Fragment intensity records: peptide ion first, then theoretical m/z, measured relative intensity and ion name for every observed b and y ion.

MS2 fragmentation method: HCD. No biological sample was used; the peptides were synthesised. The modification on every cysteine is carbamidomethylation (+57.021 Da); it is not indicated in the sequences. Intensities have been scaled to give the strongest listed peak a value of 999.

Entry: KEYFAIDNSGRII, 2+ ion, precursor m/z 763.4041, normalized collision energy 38
245.186 35 y2
258.145 294 b2
401.287 24 y3
421.208 212 b3
458.309 106 y4
545.341 141 y5
568.277 71 b4
639.314 94 b5
659.383 999 y6
752.398 24 b6
774.410 670 y7
867.425 24 b7
887.495 552 y8
958.532 893 y9
1105.600 670 y10
1268.663 623 y11
1397.706 294 y12

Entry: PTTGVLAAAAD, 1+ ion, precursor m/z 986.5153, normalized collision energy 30
199.108 120 b2
300.155 110 b3
357.177 639 b4
456.245 999 b5
531.277 70 y6
569.329 569 b6
640.366 579 b7
711.404 430 b8
782.441 280 b9
853.478 70 b10

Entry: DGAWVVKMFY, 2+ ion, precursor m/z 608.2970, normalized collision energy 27
173.056 519 b2
182.081 809 y1
244.093 480 b3
329.150 290 y2
430.172 529 b4
460.190 80 y3
486.754 160 y7^2
529.241 400 b5
588.285 519 y4
628.309 180 b6
687.353 999 y5
756.404 80 b7
786.422 909 y6
887.444 559 b8
972.501 470 y7
1034.513 340 b9

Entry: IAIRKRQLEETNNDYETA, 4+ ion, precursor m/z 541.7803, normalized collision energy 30
185.128 30 b2
191.103 450 y2
320.145 10 y3
370.237 20 b9^3
413.251 30 b10^3
446.933 40 b11^3
484.948 60 b12^3
490.330 20 b8^2
522.962 90 b13^3
554.851 100 b9^2
561.304 460 b14^3
615.659 20 b15^3
619.372 210 b10^2
658.673 10 b16^3
669.896 110 b11^2
692.355 30 b17^3
726.918 270 b12^2
783.939 120 b13^2
841.453 999 b14^2
922.984 230 b15^2
987.506 100 b16^2

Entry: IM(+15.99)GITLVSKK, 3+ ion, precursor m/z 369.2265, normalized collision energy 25
147.113 130 y1
181.624 30 y3^2
231.158 190 y4^2
261.127 140 b2
275.208 110 y2
287.700 50 y5^2
318.148 240 b3
338.224 70 y6^2
362.240 849 y3
394.766 20 y7^2
423.276 210 y8^2
431.232 220 b4
461.308 999 y4
496.794 350 y9^2
532.280 280 b5
574.392 260 y5
645.364 130 b6
675.440 310 y6
788.524 20 y7
845.545 40 y8

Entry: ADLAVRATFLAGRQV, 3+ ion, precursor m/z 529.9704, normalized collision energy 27
187.071 160 b2
265.656 70 y5^2
300.155 140 b3
322.198 90 y6^2
371.193 50 b4
395.732 20 y7^2
399.727 30 b8^2
402.246 10 y3
459.267 490 y4
473.261 40 b9^2
529.803 40 b10^2
530.305 999 y5
559.825 110 y10^2
609.359 450 y11^2
626.362 30 b6
643.389 240 y6
644.878 909 y12^2
671.883 10 b13^2
697.399 30 b7
701.420 659 y13^2
735.912 20 b14^2
758.933 200 y14^2
790.457 70 y7
798.447 100 b8
945.515 280 b9
1058.599 50 b10

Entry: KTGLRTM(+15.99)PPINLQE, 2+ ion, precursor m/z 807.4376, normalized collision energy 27
276.119 409 y2
389.203 136 y3
451.250 91 b8^2
503.246 91 y4
556.318 136 b10^2
613.340 590 b11^2
669.882 954 b12^2
733.911 999 b13^2
804.440 500 b7
810.436 500 y7
901.492 45 b8
1111.629 318 b10
1225.672 227 b11
1338.756 227 b12

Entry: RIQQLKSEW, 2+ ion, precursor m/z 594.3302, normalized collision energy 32
205.097 590 y1
263.658 45 b4^2
270.192 68 b2
334.140 68 y2
384.248 23 b6^2
398.251 204 b3
421.172 68 y3
427.764 454 b7^2
492.285 704 b8^2
526.310 431 b4
549.267 182 y4
639.394 999 b5
662.351 45 y5
767.489 931 b6
854.521 182 b7
983.563 159 b8